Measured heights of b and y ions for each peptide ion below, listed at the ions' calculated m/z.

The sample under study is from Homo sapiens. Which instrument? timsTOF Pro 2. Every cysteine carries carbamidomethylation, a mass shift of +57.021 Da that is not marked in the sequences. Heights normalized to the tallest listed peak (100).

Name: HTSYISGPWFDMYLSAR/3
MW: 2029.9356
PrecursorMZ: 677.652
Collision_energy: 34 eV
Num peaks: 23
333.188 56 y3
370.692 95 y6^2+
422.203 69 b8^2+
446.272 51 y4
489.209 44 b4
501.739 80 y8^2+
515.243 100 b9^2+
602.293 55 b5
609.336 67 y5
643.305 97 y10^2+
689.325 73 b6
711.811 51 b12^2+
740.376 44 y6
746.347 47 b7
843.400 41 b8
855.403 93 y7
1002.471 44 y8
1029.479 20 b9
1176.547 39 b10
1188.551 35 y9
1285.603 34 y10
1291.574 48 b11
1429.657 33 y12

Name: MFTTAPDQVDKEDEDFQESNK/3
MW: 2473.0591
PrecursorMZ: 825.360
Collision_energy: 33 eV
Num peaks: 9
380.164 72 b3
477.230 64 y4
552.249 39 b5
961.916 74 y16^2+
997.435 62 y17^2+
1047.958 60 y18^2+
1098.482 100 y19^2+
1164.484 71 b20^2+
1172.017 86 y20^2+

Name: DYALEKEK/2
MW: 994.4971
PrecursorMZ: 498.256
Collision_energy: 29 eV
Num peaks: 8
279.098 61 b2
350.135 88 b3
463.219 57 b4
533.293 54 y4
646.377 100 y5
717.414 52 y6
849.399 61 b7
880.477 18 y7

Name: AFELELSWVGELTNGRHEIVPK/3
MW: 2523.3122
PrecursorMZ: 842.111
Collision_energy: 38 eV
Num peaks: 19
219.113 72 b2
244.166 49 y2
348.155 71 b3
456.318 47 y4
461.239 58 b4
590.282 55 b5
632.362 100 y11^2+
703.366 68 b6
725.394 79 y13^2+
774.928 100 y14^2+
790.398 69 b7
867.968 71 y15^2+
911.484 62 y16^2+
968.026 87 y17^2+
1032.547 69 y18^2+
1089.089 91 y19^2+
1091.550 65 b19^2+
1153.611 89 y20^2+
1227.145 35 y21^2+

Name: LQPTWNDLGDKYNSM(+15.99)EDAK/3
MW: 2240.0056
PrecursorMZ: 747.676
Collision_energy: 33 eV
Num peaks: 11
242.150 20 b2
693.814 37 y12^2+
740.373 64 b6
808.349 55 y14^2+
901.388 58 y15^2+
951.912 31 y16^2+
954.925 29 b16^2+
973.393 14 y8
1000.439 100 y17^2+
1012.439 34 b17^2+
1101.488 44 y9